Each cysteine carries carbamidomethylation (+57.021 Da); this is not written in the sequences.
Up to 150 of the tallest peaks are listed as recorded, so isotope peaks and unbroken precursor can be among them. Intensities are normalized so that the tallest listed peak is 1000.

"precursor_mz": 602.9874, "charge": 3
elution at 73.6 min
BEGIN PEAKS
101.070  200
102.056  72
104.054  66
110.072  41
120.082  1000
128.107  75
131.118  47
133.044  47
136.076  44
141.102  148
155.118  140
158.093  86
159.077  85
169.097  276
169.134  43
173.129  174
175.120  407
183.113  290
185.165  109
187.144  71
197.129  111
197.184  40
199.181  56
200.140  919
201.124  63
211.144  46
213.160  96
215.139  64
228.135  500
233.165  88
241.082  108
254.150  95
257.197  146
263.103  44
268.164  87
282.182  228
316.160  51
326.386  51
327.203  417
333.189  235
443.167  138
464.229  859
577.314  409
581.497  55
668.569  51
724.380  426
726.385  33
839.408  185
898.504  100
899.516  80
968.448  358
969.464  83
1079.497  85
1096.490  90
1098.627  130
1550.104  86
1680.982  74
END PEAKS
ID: NLVLGTLQEDFIMSAR, 0.99
Modified residues: none
Error: +3.2 ppm
Share of listed intensity explained: 68%
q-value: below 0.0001
Neutral mass: 1805.940 Da
Order taken from the database: N1-L2, L4-Q8, S14-A15
Ions assigned: y1 175.12 | y3 333.19 | y4 464.23 | y5 577.31 | y6 724.38 | y7 839.41 | y8 968.45 | b2 228.14 | b3 327.20 | y1-NH3 158.09 | y3-NH3 316.16 | y9-NH3 1079.50 | a2 200.14 | int GT 159.08 | int LV-CO 185.17 | int TL-CO 187.14 | int TL-H2O 197.13 | int LV 213.16 | int TL 215.14 | int DF 263.10 | immonium Q 101.07 | immonium E 102.06 | immonium M 104.05 | immonium F 120.08

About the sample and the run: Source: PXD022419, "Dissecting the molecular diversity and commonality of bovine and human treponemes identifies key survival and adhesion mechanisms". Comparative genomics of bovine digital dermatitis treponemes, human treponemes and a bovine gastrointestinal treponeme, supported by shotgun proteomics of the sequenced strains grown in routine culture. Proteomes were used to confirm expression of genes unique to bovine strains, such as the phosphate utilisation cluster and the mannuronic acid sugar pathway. Conditions of this sample: material: cell pellet. Cleaved with trypsin. Recorded on Q Exactive.